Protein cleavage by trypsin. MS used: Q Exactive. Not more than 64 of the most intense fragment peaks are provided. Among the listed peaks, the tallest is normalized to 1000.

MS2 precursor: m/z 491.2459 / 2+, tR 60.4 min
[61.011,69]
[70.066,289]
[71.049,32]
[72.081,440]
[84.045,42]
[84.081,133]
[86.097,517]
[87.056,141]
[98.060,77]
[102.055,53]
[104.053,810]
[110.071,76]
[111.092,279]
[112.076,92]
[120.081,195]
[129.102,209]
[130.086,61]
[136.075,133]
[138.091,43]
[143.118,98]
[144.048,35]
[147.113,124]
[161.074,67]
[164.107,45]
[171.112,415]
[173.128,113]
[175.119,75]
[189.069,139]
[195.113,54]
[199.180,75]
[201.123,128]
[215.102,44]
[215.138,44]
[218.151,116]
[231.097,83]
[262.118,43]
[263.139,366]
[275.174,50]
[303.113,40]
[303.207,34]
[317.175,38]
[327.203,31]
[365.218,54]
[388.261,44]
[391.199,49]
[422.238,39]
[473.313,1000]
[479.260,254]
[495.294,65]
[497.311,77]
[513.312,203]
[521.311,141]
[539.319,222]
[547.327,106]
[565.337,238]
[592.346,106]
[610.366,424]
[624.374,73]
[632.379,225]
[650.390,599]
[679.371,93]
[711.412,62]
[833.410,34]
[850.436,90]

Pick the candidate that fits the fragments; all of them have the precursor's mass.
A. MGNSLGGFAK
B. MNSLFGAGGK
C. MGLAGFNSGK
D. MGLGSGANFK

Answer: A
The number of matched b and y ions is 10 for A, 3 for B, 3 for C and 4 for D.

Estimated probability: 99%
Fragment matches: {"y1": 147.113, "y2": 218.151, "y3": 365.218, "y4": 422.238, "y5": 479.260, "y6": 592.346, "y7": 679.371, "y9": 850.436, "b2": 189.069, "b3": 303.113, "y1-H2O": 129.102, "y1-NH3": 130.086, "y2-NH3": 201.123, "y9-NH3": 833.410, "a2": 161.074, "internal GGF": 262.118, "imm(K-NH3)": 84.081, "imm(L/I)": 86.097, "imm(N)": 87.056, "imm(M)": 104.053, "imm(F)": 120.081}